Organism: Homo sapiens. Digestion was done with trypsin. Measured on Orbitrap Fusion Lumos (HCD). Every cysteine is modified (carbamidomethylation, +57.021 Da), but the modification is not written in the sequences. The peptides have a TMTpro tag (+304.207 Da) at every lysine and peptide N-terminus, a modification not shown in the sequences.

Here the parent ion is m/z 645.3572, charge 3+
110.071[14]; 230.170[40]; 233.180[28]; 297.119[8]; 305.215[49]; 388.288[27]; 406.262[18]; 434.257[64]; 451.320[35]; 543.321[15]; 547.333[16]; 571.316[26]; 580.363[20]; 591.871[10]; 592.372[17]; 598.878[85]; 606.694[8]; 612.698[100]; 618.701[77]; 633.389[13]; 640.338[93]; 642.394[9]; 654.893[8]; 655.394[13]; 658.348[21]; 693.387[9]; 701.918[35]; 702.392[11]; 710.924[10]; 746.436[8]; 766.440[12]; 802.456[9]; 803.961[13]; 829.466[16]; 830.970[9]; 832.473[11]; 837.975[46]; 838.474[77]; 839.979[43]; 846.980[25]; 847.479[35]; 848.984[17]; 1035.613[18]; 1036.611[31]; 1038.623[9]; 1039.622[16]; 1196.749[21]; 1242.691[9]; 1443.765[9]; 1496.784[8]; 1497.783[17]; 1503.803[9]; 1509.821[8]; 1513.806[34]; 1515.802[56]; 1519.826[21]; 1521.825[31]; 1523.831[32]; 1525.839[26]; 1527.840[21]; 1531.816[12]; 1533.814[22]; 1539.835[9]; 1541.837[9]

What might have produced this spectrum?
EHS(+79.97)PSKEK
ID confidence: 99%

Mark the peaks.
451.32 → y1
580.36 → y2
1196.75 → y5
598.88 → y5²⁺
434.26 → b1
571.32 → b2
633.39 → y6-H3PO4²⁺
701.92 → y7-H3PO4²⁺
640.34 → b3-H3PO4
693.39 → b7-H3PO4²⁺
406.26 → a1
543.32 → a2
612.70 → prec-H3PO4³⁺
746.44 → int. PSKE
110.07 → H immonium
305.22 → whole tag

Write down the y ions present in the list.
y1, y2 and y5.